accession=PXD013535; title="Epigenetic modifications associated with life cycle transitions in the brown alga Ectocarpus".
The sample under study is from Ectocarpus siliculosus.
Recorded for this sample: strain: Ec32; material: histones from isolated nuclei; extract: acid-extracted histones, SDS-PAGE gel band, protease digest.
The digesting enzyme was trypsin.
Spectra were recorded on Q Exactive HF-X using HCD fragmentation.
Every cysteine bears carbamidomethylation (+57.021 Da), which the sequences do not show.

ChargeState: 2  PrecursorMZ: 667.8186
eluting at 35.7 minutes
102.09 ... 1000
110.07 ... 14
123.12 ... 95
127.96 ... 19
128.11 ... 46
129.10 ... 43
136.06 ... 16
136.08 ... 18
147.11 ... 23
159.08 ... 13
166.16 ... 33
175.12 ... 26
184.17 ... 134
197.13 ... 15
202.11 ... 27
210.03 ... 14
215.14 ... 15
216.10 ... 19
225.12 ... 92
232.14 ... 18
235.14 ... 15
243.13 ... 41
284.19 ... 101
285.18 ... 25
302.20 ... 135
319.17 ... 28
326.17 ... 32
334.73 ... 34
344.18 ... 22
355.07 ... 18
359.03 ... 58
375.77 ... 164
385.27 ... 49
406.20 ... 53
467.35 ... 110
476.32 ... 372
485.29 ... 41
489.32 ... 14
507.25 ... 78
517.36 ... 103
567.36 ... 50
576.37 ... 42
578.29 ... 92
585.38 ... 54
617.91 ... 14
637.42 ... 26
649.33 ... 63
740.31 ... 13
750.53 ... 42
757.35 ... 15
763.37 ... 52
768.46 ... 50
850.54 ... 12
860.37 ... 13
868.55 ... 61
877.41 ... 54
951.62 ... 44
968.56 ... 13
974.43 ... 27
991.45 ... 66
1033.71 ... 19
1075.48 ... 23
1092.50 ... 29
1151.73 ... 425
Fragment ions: {"175.12": "y1", "215.14": "a2", "225.12": "b2-H2O", "232.14": "y2", "243.13": "b2", "319.17": "y3", "326.17": "b3-H2O", "344.18": "b3", "406.20": "y4", "507.25": "y5", "578.29": "y6", "649.33": "y7", "740.31": "b7-NH3", "757.35": "b7", "763.37": "y8", "877.41": "y9", "974.43": "y10-NH3", "991.45": "y10", "1075.48": "y11-NH3", "1092.50": "y11"}
Matches:
1) (ac)-SLTNNNAATSSGR	0.99
Chemical formula: C51H87N19O23; Precursor mass error: +0.3 ppm; Bond coverage: 11 of 12; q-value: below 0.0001